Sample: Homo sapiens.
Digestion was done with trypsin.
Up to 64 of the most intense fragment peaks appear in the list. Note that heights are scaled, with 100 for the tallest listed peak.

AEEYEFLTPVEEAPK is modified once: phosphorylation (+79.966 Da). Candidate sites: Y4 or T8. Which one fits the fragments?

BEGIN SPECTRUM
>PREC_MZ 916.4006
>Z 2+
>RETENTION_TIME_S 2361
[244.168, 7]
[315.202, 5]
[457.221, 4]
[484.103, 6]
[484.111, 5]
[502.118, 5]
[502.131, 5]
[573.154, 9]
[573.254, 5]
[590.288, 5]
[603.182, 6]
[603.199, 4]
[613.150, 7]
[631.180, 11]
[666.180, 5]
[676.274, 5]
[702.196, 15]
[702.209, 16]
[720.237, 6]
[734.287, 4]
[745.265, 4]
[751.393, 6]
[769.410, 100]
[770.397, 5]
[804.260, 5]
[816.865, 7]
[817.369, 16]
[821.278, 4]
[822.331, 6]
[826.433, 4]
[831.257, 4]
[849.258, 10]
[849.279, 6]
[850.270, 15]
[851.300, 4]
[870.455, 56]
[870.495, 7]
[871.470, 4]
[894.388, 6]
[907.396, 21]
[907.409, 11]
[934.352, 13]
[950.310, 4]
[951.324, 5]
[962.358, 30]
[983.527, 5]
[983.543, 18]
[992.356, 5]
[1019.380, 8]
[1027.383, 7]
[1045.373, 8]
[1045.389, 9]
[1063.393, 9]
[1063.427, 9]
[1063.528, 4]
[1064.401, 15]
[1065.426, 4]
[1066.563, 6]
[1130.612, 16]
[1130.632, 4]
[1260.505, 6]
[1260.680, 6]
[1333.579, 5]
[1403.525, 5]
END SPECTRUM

The peptide is AEEY(+79.97)EFLTPVEEAPK; the site is Y4. Y4 accounts for y(8)+ at 870.455, b(7)+ at 962.358 and y(9)+ at 983.543, which T8 cannot do.

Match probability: 0.90
Assigned peaks: 244.168 y(2)+, 315.202 y(3)+, 769.410 y(7)+, 870.455 y(8)+, 983.543 y(9)+, 1130.612 y(10)+, 573.154 b(4)+, 702.196 b(5)+, 849.279 b(6)+, 962.358 b(7)+, 1063.393 b(8)+, 751.393 y(7)-H2O+, 831.257 b(6)-H2O+, 1045.389 b(8)-H2O+, 821.278 a(6)+, 907.396 precursor-H2O++